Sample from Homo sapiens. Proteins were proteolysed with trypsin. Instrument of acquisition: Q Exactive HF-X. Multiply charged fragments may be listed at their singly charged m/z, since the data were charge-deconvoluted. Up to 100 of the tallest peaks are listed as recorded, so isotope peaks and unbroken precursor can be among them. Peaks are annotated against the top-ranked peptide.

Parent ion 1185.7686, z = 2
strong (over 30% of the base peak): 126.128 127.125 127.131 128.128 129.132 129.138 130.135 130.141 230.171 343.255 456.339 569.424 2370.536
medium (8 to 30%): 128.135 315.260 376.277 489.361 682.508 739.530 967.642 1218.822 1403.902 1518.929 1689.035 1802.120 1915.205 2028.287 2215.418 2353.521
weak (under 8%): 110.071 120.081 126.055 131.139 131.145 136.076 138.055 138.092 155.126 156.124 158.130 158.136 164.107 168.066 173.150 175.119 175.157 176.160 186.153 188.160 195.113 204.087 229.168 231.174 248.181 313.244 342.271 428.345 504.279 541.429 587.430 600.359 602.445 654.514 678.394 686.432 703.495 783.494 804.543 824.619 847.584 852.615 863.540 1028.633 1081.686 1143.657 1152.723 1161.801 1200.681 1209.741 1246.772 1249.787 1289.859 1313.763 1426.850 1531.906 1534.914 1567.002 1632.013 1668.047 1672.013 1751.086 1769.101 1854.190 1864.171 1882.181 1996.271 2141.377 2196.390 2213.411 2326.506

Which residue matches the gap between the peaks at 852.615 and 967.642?
Gap 115.027: aspartate (D), residue mass 115.027.

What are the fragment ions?
y1: 376.277
y2: 489.361
y3: 602.445
y4: 703.495
y5: 804.543
y6: 1161.801
y7: 1218.822
y8: 1289.859
y9: 1403.902
y10: 1518.929
y11: 1632.013
y12: 1689.035
y13: 1802.120
y14: 1915.205
y15: 2028.287
b1: 343.255
b2: 456.339
b3: 569.424
b4: 682.508
b5: 739.530
b6: 852.615
b7: 967.642
b8: 1081.686
b9: 1152.723
b10: 1209.741
b11: 1567.002
b12: 1668.047
b13: 1769.101
b14: 1882.181
y12-NH3: 1672.013
b13-H2O: 1751.086
b14-H2O: 1864.171
a1: 315.260
a2: 428.345
a3: 541.429
a4: 654.514
a6: 824.619
a14: 1854.190
precursor: 2370.536
intact tag: 230.171
tag reporter: 126.128
tag reporter: 127.125
tag reporter: 127.131
tag reporter: 128.128
tag reporter: 128.135
tag reporter: 129.132
tag reporter: 129.138
tag reporter: 130.135
tag reporter: 130.141
tag reporter: 131.139
tag reporter: 131.145
intact tag 13C: 231.174

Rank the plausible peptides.
[+229.1629]-ILLLGLDNAGK[+229.1629]TTLLK[+229.1629]
How sure: 99%

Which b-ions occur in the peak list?
b1, b2, b3, b4, b5, b6, b7, b8, b9, b10, b11, b12, b13 and b14.